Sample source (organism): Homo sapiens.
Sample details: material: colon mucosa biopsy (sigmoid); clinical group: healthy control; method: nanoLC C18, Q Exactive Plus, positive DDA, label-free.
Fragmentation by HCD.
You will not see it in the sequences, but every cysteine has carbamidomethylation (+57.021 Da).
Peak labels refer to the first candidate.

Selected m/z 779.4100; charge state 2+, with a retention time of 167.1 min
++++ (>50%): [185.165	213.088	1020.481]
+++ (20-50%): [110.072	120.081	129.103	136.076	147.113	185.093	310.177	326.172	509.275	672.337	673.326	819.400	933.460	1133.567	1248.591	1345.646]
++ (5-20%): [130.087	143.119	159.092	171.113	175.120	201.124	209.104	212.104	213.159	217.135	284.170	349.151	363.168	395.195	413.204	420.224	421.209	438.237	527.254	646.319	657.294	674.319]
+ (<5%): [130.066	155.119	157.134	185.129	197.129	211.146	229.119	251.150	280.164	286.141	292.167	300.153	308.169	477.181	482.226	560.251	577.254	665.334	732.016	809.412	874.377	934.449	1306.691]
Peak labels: [(120.081, "Imm-F"), (129.103, "y1-H2O"), (130.087, "y1-NH3"), (136.076, "Imm-Y"), (147.113, "y1"), (185.093, "int. PD-CO"), (185.165, "a2"), (197.129, "int. VP"), (201.124, "int. LS"), (213.088, "int. PD"), (213.159, "b2"), (229.119, "int. DL"), (292.167, "y2-H2O"), (310.177, "y2"), (326.172, "int. PDL"), (349.151, "int. SNF"), (363.168, "int. YAQ"), (413.204, "int. PDLS"), (420.224, "y3-H2O"), (421.209, "y3-NH3"), (438.237, "y3"), (509.275, "y4"), (672.337, "y5"), (673.326, "y11++"), (674.319, "int. PDLSNF"), (819.400, "y6"), (1020.481, "y8"), (1133.567, "y9"), (1248.591, "y10"), (1345.646, "y11")]
Putative peptide: LVPDLSNFYAQYK (90%)
Molecular formula: C74H108N16O21
Precursor error: +11.5 ppm
Matched intensity: 77%
Protein: Succinate dehydrogenase [ubiquinone] iron-sulfur subunit, mitochondrial (SDHB, P21912)
Taxon: Homo sapiens